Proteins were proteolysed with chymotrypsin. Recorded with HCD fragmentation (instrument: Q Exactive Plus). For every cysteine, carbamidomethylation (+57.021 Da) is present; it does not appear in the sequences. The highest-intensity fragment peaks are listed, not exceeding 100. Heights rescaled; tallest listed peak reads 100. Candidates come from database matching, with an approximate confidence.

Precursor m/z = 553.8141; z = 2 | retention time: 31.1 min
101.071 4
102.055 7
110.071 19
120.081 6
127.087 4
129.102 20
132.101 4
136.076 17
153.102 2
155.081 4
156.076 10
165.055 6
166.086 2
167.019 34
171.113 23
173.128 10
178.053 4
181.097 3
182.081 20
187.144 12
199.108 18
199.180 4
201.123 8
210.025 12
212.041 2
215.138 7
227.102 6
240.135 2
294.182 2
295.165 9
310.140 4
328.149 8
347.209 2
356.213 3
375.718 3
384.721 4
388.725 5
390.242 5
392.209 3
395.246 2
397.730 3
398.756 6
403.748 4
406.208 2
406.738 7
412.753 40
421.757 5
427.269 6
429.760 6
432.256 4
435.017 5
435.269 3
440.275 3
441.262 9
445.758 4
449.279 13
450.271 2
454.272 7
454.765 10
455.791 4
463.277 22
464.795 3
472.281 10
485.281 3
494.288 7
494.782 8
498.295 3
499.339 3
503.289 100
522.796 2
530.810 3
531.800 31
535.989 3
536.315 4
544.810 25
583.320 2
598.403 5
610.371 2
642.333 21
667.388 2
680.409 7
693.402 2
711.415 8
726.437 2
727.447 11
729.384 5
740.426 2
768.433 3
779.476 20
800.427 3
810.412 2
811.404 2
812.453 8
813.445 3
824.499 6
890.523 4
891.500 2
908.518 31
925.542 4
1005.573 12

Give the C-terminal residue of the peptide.
Tyrosine [Y].

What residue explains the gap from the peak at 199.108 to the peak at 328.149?
A gap of 129.041 fits glutamate (E), residue mass 129.043.

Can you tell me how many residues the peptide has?
Number of residues: 9.

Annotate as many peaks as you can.
imm E: 102.06
imm Y: 136.08
a2: 171.11
b2-H2O: 181.10
y1: 182.08
internal TL-CO: 187.14
b2: 199.11
internal TL: 215.14
internal PE: 227.10
y2: 295.17
b3-H2O: 310.14
b3: 328.15
b6-H2O++: 347.21
b6++: 356.21
y6++: 390.24
b7-H2O++: 397.73
b7++: 406.74
y7-H2O++: 445.76
b8-H2O++: 454.27
y7++: 454.77
b8++: 463.28
y8-H2O++: 494.29
internal RKTL: 499.34
y8++: 503.29
prec-H2O++: 544.81
b5: 583.32
internal PEVRK: 610.37
y5: 680.41
b6-H2O: 693.40
b6: 711.42
y6: 779.48
y7-NH3: 891.50
y7: 908.52
b8: 925.54
y8: 1005.57

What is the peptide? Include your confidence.
TPEVRKTLY (firm)

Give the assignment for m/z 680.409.
m/z 680.409: y5, the last 5 residues (RKTLY), charge 1+.